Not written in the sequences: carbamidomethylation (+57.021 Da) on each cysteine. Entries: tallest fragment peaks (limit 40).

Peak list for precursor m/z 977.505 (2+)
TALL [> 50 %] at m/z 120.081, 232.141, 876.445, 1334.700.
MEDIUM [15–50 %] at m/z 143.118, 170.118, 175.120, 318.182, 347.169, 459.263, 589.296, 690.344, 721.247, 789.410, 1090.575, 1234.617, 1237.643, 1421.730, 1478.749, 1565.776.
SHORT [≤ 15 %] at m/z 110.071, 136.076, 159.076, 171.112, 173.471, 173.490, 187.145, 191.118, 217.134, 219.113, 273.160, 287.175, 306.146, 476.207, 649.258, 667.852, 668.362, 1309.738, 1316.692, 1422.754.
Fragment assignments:
175.120: y1 +R
232.141: y2 +G
347.169: y3 +D
476.207: y4 +E
589.296: y5 +L
690.344: y6 +T
789.410: y7 +V
876.445: y8 +S
1090.575: y9 +K[hydroxyisobutyryl]
1237.643: y10 +F
1334.700: y11 +P
667.852: y11^2
1421.730: y12 +S
1478.749: y13 +G
1565.776: y14 +S
171.112: b2 +GI
318.182: b3 +F
1316.692: y11-18
143.118: a2
159.076: int(AS)
191.118: int(FA-28)
219.113: int(FA)
306.146: int(FAS)
459.263: int(PFK[hydroxyisobutyryl])
120.081: F immonium
Best match: GIFASGSPFK[hydroxyisobutyryl]SVTLEDGR
Probability: 0.90
Next best: none in contention
Formula: C87H136N22O29
Calculated mass: 1952.9844 Da
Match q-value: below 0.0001
Protein's organism: Mus musculus
Neutral mass: 1952.995 Da
Order not fixed by the main ion series: G1-I2

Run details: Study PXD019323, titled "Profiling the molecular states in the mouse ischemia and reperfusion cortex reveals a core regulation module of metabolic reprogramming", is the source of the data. The sample was prepared from Mus musculus. Protease used: trypsin. Spectra were recorded on Q Exactive Plus using HCD fragmentation.